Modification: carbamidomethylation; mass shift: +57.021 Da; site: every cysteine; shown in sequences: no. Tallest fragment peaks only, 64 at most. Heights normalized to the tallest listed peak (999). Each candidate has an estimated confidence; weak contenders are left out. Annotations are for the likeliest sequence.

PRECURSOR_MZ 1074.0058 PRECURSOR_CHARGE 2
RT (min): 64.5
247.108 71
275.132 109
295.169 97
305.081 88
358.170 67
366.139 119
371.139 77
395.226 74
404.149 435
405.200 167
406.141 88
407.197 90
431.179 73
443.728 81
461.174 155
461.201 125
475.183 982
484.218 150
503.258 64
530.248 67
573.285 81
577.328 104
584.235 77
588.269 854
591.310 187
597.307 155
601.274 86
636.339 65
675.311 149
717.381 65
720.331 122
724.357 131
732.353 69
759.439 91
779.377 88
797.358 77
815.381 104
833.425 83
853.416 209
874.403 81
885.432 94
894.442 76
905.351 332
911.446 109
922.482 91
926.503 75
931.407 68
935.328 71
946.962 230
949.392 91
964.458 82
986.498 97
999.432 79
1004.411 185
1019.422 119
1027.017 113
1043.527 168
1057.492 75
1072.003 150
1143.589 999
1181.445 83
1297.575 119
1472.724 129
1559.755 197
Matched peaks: 305.081 is b2, 404.149 is b3, 405.200 is y3, 431.179 is internal ISDD, 475.183 is b4, 573.285 is y5-H2O, 588.269 is b5, 591.310 is y5, 675.311 is b6, 720.331 is y6, 833.425 is y7, 905.351 is b8, 1004.411 is b9, 1143.589 is y10, 1297.575 is b12-NH3, 1472.724 is y13, 1559.755 is y14
Top candidate: (ac)-M(ox)DVAISDDVPVNLESVEEK (confidence 0.99)
Elemental formula: C90H147N21O37S
Share of listed intensity explained: 52%
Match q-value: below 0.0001

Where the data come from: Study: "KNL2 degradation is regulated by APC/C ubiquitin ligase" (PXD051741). The biological source of the sample is Arabidopsis thaliana. Protease used: trypsin. These spectra were measured on maXis.